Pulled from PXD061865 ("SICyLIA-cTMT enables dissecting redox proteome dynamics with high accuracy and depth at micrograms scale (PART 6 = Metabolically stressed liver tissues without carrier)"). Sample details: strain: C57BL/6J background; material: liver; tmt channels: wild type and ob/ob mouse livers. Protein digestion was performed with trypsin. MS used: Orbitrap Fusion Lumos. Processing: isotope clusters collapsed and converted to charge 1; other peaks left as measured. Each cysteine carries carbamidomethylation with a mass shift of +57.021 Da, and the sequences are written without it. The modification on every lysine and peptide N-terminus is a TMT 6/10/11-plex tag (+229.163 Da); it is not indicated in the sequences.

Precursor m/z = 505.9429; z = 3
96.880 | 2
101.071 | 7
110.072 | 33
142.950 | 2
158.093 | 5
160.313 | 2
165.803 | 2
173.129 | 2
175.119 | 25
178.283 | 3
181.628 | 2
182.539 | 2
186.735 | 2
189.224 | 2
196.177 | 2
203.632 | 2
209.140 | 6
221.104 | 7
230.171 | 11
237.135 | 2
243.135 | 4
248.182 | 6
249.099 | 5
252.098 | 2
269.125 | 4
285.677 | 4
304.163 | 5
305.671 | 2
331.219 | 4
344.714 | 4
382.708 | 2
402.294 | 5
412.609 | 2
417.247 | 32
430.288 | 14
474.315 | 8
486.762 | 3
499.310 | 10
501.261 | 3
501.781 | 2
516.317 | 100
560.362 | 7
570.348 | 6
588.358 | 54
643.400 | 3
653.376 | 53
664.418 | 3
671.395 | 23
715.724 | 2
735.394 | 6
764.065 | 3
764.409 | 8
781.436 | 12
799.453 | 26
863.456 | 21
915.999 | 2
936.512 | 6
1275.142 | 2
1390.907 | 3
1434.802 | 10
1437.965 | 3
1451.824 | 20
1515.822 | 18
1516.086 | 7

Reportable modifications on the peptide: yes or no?
Yes: oxidation on M5 and deamidation on Q10.

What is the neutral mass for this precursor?
The calculation (m/z − 1.00728) × 3 returns 1514.807 Da.

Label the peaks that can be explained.
175.12 → y1
304.16 → y2
417.25 → y3
516.32 → y4
653.38 → y5
781.44 → y6
331.22 → b1
430.29 → b2
588.36 → b4
735.39 → b5
863.46 → b6
158.09 → y1-NH3
764.41 → y6-NH3
382.71 → y6-NH3 2+
499.31 → b3-H2O
570.35 → b4-H2O
671.40 → b5-CH4SO
799.45 → b6-CH4SO
936.51 → b7-CH4SO
402.29 → a2
560.36 → a4
1515.82 → parent
209.14 → internal HV-CO
237.14 → internal HV
243.14 → internal LQ[+0.9840]
101.07 → imm. Q
110.07 → imm. H
230.17 → whole tag

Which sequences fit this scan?
* TVSAM[+15.9949]QHVLQ[+0.9840]R - confident